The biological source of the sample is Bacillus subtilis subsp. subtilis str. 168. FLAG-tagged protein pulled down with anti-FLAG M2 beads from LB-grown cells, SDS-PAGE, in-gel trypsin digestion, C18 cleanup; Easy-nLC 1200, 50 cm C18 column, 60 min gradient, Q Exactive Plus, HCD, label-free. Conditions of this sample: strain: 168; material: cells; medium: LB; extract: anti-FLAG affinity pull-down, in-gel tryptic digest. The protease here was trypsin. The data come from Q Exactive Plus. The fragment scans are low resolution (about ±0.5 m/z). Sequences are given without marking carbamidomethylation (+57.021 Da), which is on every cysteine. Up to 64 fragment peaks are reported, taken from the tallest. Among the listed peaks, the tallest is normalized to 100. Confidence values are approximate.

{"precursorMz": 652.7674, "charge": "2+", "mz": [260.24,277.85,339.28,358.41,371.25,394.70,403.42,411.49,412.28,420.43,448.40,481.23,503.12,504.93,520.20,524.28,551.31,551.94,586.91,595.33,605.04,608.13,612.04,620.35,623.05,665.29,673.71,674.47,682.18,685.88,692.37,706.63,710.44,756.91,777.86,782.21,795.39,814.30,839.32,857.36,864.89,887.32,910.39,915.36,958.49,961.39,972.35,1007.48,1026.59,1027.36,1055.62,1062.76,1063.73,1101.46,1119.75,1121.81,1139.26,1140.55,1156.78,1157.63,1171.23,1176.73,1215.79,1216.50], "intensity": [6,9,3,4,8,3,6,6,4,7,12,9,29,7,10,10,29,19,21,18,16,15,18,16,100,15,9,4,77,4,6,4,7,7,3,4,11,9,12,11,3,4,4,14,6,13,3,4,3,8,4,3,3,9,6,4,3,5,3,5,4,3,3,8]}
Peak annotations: 448.40: y4 | 595.33: y5 | 682.18: y6 | 795.39: y7 | 958.49: y8 | 260.24: b3 | 623.05: b6 | 710.44: b7 | 857.36: b8 | 972.35: b9 | 1101.46: b10 | 665.29: y6-NH3 | 1027.36: y9-H2O | 692.37: b7-H2O | 839.32: b8-H2O
Candidate sequences:
- SDGSYISFDENA	confident, 99%
Theoretical neutral mass: 1303.5204 Da | Precursor mass error: -0.1 ppm | Explained intensity: 43% | Cleavages seen: 8 of 11 | Source protein: Large ribosomal subunit protein uL14 (rplN, P12875) | Protein's organism: Bacillus subtilis | Order taken from the database: S1-G3, N11-A12